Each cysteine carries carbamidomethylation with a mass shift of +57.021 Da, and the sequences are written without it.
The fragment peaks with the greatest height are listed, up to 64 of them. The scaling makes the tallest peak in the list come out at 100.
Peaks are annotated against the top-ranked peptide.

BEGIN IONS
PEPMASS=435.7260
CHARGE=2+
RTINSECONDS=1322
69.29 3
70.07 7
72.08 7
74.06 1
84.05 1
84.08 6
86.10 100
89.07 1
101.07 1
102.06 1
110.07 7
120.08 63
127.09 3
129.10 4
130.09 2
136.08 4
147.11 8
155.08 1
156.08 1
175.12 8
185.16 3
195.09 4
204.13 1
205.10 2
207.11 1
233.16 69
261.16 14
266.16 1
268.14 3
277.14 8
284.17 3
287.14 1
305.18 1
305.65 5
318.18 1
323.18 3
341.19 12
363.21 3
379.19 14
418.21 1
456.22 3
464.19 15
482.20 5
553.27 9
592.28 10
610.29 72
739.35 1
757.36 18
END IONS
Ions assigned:
- 147.11: y1 +K
- 284.17: y2 +H
- 341.19: y3 +G
- 456.22: y4 +D
- 553.27: y5 +P
- 277.14: y5^2+
- 610.29: y6 +G
- 305.65: y6^2+
- 757.36: y7 +F
- 379.19: y7^2+
- 261.16: b2 +LF
- 318.18: b3 +G
- 129.10: y1-H2O
- 130.09: y1-NH3
- 266.16: y2-H2O
- 323.18: y3-H2O
- 268.14: y5-H2O^2+
- 592.28: y6-H2O
- 739.35: y7-H2O
- 233.16: a2
- 127.09: internal GP-CO
- 155.08: internal GP
- 195.09: internal GH
- 205.10: internal FG
- 70.07: immonium P
- 84.08: immonium K-NH3
- 86.10: immonium L/I
- 110.07: immonium H
- 120.08: immonium F
Best hit: LFGPDGHK
Estimated confidence: 0.99
Modifications: none; Elemental formula: C40H59N11O11; Theoretical neutral mass: 869.4396 Da; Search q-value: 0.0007; Neutral mass: 869.437 Da; Stretches of unproven order: none

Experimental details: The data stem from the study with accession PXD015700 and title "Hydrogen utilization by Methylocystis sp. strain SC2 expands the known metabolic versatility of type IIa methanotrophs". The biological material was derived from Methylocystis hydrogenophila. Experimental condition: strain: SC2; material: cells. The proteins had been digested by trypsin. Acquisition instrument: Q Exactive.